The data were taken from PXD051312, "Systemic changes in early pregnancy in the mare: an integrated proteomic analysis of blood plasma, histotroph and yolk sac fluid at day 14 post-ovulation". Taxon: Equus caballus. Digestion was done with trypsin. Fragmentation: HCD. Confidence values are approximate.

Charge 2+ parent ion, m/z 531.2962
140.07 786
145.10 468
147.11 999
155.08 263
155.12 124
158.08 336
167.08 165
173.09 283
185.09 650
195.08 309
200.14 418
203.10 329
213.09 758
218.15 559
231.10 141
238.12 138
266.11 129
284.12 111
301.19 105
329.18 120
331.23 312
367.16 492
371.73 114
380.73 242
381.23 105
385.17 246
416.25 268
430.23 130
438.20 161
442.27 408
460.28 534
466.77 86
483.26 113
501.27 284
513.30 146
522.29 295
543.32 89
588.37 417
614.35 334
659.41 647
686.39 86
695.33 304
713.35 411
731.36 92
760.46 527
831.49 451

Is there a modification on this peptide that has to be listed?
None to report.

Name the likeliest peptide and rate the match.
ETATAKEIAK
Estimated confidence: 99%

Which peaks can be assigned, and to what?
int TA-CO 145.10; y1 147.11; int TA-H2O 155.08; int TA 173.09; y2-H2O 200.14; a2 203.10; b2-H2O 213.09; y2 218.15; b2 231.10; b3-H2O 284.12; int TAK 301.19; int AKE 329.18; y3 331.23; y7-H2O^2 371.73; y7^2 380.73; b4-H2O 385.17; y8^2 416.25; int TAKE 430.23; y4-H2O 442.27; y4 460.28; y9^2 466.77; precursor-H2O^2 522.29; y5 588.37; y6 659.41; b7-H2O 713.35; b7 731.36; y7 760.46; y8 831.49

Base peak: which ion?
m/z 147.11 is identified as y1, representing the last residue (K), charge 1+.

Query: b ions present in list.
b2 and b7.